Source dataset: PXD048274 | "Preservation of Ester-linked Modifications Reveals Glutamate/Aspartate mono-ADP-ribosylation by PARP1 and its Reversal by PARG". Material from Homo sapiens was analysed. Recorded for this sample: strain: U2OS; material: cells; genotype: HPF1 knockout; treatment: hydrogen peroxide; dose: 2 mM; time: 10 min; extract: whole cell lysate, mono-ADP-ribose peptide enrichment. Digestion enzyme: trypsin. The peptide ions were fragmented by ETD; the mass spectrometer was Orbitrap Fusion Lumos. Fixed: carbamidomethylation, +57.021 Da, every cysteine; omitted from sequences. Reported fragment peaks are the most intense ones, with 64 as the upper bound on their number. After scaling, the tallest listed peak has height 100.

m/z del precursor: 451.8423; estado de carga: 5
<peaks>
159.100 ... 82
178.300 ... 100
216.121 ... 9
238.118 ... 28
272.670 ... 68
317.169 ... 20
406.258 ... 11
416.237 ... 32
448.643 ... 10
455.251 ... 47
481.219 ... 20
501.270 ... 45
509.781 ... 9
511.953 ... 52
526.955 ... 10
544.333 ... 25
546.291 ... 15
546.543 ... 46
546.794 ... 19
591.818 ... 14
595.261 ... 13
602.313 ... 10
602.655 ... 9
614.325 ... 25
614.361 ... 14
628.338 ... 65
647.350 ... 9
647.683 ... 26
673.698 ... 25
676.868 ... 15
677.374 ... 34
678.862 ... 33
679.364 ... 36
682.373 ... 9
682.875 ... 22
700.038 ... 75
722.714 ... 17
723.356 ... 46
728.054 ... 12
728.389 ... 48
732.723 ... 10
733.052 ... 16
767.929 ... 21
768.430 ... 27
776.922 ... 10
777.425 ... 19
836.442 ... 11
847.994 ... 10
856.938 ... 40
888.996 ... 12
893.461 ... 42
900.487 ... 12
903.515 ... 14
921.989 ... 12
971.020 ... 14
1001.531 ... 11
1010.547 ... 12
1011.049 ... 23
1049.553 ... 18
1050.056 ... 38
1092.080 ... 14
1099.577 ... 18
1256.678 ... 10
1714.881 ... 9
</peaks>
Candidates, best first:
  GYWGNKIGKPHTVPCKVTGR: confident, 99%
Elemental formula: C101H159N31O26S
Precursor mass error: -1.9 ppm
Intensity explained: 62%
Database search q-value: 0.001
Protein: Small ribosomal subunit protein uS5 (RPS2, P15880)
Position in protein: 168-187
Protein's organism: Homo sapiens
Neutral mass: 2254.175 Da
Matched peaks:
159.10 → z1
216.12 → z2
238.12 → c2
272.67 → z5^2
317.17 → z3
416.24 → z4
455.25 → z12^3
481.22 → c4
501.27 → z9^2
511.95 → z14^3
544.33 → z5
595.26 → c5
614.33 → c16^3
628.34 → c11^2
647.35 → c17^3
673.70 → z18^3
678.86 → c12^2
679.36 → c12^2 iso1
682.37 → z12^2
700.04 → c19^3
723.36 → c6
728.05 → z19^3
728.39 → c13^2
776.92 → c14^2
836.44 → c7
856.94 → c15^2
893.46 → c8
900.49 → z8
1001.53 → z9
1049.55 → c19^2
1050.06 → c19^2 iso1